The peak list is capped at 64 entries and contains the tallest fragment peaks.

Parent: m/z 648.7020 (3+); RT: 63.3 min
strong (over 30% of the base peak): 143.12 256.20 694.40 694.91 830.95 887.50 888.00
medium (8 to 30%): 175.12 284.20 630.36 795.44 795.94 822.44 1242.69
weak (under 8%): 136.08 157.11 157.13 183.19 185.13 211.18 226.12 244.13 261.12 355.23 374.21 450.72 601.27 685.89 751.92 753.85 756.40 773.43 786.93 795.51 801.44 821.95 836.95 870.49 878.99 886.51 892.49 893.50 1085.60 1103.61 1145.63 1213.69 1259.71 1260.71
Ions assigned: 136.08 is imm Y; 143.12 is a1; 157.11 is y1-H2O; 157.13 is internal LA-CO; 175.12 is y1; 185.13 is internal LA; 244.13 is internal DK; 256.20 is a2; 261.12 is internal PY; 284.20 is b2; 355.23 is b3; 374.21 is internal PYI; 630.36 is y10++; 685.89 is y11-NH3++; 694.40 is y11++; 694.91 is y11++ 13C; 751.92 is y12++; 756.40 is y6-NH3; 773.43 is y6; 786.93 is y13-NH3++; 795.44 is y13++; 795.94 is y13++ 13C; 821.95 is y14-H2O++; 822.44 is y14-NH3++; 830.95 is y14++; 878.99 is y15-NH3++; 886.51 is y7; 887.50 is y15++; 888.00 is y15++ 13C; 1145.63 is y9-NH3; 1259.71 is y10; 1260.71 is y10 13C
Ranked matches:
#1 (cam)-ILASDKPYILAEELRR - high, 85%
Monoisotopic mass: 1943.0840 Da | Precursor error: +0.1 ppm | Cleavages seen: 9 of 15 | Protein: Alpha-actinin-2 (Actn2, Q9JI91) | Organism: Mus musculus

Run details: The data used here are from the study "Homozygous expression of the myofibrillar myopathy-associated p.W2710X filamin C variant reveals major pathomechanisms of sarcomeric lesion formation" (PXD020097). The sample analysed here came from Mus musculus. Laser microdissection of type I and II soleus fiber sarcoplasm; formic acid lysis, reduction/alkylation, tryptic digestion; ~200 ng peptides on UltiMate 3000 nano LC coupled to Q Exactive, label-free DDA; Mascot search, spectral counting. Experimental condition: material: soleus muscle fiber sarcoplasm, laser-microdissected; extract: tryptic digest. Proteins were subjected to digestion with trypsin. The peptides were measured on Q Exactive.